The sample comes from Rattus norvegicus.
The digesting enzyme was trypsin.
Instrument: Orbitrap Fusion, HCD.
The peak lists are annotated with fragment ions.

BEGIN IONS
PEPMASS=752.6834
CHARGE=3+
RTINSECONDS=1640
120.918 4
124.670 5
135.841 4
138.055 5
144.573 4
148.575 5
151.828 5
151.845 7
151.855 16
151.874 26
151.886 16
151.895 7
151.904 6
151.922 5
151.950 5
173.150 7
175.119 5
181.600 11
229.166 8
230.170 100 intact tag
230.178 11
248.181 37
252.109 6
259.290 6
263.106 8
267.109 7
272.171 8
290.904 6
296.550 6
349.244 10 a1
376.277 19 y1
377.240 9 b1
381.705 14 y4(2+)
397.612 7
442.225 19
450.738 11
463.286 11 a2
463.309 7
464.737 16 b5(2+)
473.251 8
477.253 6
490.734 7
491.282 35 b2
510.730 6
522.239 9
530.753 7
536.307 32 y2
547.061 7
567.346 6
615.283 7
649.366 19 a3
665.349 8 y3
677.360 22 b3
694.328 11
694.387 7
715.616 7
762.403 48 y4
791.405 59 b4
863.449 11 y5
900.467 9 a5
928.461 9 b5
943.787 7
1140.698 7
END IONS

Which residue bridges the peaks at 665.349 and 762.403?
The residue matching the gap of 97.054 is proline (P), residue mass 97.053.

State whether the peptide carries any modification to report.
Yes. Mods: a TMT 6/10/11-plex tag on the N-terminus, carbamidomethylation on C6, oxidation on M9, carbamidomethylation on C13 and a TMT 6/10/11-plex tag on K14.

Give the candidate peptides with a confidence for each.
(tmt)-FNWNHC(cam)GTM(ox)TPEC(cam)K(tmt)
Estimated confidence: firm
Could also be: n/a

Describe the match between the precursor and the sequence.
We calculate m/z 752.6849, so the error is -1.9 ppm.